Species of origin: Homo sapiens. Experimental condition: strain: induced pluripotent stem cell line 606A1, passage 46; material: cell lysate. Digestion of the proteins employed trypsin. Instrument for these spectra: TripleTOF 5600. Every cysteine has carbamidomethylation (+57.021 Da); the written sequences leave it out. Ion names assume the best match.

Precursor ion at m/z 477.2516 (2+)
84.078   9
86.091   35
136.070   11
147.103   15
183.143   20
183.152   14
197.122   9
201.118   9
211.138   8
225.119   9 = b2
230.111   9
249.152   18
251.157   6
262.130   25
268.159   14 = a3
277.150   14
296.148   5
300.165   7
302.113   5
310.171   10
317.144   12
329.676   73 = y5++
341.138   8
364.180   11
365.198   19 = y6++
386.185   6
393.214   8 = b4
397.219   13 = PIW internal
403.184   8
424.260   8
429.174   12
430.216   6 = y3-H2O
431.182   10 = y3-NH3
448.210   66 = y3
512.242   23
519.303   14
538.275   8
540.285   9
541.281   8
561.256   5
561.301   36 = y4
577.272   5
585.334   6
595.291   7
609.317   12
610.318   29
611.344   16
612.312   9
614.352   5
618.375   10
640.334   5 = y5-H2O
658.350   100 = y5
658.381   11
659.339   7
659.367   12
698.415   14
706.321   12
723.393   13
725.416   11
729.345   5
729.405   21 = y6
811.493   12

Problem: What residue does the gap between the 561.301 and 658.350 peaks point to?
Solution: Observed difference: 97.049. Matching residue: proline (P). Residue mass: 97.053.

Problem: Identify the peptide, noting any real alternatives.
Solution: (pyro)-QLAPIWDK
Confidence: 0.90

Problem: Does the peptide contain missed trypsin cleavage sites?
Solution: No.

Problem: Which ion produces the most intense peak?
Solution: The peak at m/z 658.350 comes from y5, that is, the last 5 residues (PIWDK), charge 1+.

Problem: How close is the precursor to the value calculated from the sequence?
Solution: Compared with the calculated m/z (477.2582), the error amounts to -13.8 ppm.

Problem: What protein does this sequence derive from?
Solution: Protein disulfide-isomerase (P4HB, P07237), residues 402 to 409.